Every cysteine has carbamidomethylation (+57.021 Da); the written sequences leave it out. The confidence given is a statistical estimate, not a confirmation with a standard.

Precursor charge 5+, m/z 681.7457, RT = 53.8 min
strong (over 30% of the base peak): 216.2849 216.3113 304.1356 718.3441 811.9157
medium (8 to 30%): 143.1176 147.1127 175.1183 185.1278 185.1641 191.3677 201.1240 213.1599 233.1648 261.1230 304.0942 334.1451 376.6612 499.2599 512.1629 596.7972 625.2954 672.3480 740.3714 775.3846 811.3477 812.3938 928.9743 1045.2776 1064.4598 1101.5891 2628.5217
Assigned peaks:
175.1183	y1
718.3441	y5
596.7972	y9²⁺
334.1451	b3
811.9157	b14²⁺
928.9743	b16²⁺
Candidates, best first:
1. ADFREPNTEVPRPIPHIGADYIPTEEERR	weak

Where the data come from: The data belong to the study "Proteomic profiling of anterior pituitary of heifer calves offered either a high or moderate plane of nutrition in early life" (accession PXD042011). The sample originates from Bos taurus. Recorded for this sample: material: anterior pituitary; time: 21 weeks of age. The digesting enzyme was trypsin. Acquisition: HCD on Q Exactive HF.